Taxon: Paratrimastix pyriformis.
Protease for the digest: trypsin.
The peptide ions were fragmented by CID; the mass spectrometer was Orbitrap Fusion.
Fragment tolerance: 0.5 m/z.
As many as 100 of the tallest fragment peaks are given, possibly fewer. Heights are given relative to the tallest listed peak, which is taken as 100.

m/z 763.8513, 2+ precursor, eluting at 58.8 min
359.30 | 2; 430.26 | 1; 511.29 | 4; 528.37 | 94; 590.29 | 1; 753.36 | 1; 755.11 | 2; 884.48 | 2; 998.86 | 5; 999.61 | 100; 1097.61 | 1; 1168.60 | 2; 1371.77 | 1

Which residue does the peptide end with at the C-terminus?
The residue is arginine (R).

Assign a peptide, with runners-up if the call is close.
[TMT6plex]-EAC[Carbamidomethyl]YMDPQQR
Certainty: 99%

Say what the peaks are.
359.30 [b1] | 430.26 [b2] | 511.29 [y4-17] | 528.37 [y4] | 590.29 [b3] | 753.36 [b4] | 755.11 [precursor-18(2+)] | 884.48 [b5] | 999.61 [b6] | 1168.60 [y9]

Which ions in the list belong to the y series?
y4 and y9.

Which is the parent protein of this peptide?
Narbonolide/10-deoxymethynolide synthase PikA1 (PAPYR_8948, A0ABQ8U9J5), residues 8000 to 8009.

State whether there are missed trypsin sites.
No site was missed.